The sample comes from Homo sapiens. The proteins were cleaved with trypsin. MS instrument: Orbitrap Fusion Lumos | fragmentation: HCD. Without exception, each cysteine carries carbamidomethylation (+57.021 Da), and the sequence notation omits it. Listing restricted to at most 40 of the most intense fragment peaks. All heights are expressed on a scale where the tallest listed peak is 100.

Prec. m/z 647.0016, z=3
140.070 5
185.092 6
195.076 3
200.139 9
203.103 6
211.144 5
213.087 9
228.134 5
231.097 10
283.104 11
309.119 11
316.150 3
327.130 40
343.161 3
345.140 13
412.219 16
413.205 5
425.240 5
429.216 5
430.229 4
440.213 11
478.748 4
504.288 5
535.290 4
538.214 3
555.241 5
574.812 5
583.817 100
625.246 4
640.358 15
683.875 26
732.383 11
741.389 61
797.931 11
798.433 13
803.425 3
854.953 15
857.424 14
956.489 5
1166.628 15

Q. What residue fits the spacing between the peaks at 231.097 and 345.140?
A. Peak-to-peak difference 114.043; matches asparagine (N), residue mass 114.043.

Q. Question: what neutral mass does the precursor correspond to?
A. 1937.983 Da, calculated as (m/z − 1.00728) × 3.

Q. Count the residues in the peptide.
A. 16 amino acid residues.

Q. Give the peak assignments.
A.
- y3 +SK(gg)R, 504.288
- y6 +DTH, 857.424
- y6^2, 429.216
- y7 +V, 956.489
- y7^2, 478.748
- y8^2 +L, 535.290
- y9 +P, 1166.628
- y9^2, 583.817
- y10^2 +L, 640.358
- y11^2 +S, 683.875
- y12^2 +D, 741.389
- y13^2 +L, 797.931
- y14^2 +N, 854.953
- b2 +ET, 231.097
- b3 +N, 345.140
- y9-18^2, 574.812
- y12-18^2, 732.383
- b2-18, 213.087
- b3-18, 327.130
- b4-18, 440.213
- b5-18, 555.241
- a2, 203.103
- NL-28 internal, 200.139
- LP internal, 211.144
- NL internal, 228.134
- LDS internal, 316.150
- NLD internal, 343.161
- DSLP internal, 413.205
- PLVD internal, 425.240
- y13^2 13C, 798.433

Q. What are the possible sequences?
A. ETNLDSLPLVDTHSK(gg)R
How sure: 99%
Other candidates: none close

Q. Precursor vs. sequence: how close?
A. Theoretical m/z 647.0008; mass error +1.2 ppm.

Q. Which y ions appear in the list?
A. y3, y6, y7, y8, y9, y10, y11, y12, y13 and y14.

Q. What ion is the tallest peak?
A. m/z 583.817 is y9^2: the last 9 residues (PLVDTHSKR), charge 2+.

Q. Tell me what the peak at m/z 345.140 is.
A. m/z 345.140 is assigned as b3, that is, the first 3 residues (ETN), charge 1+.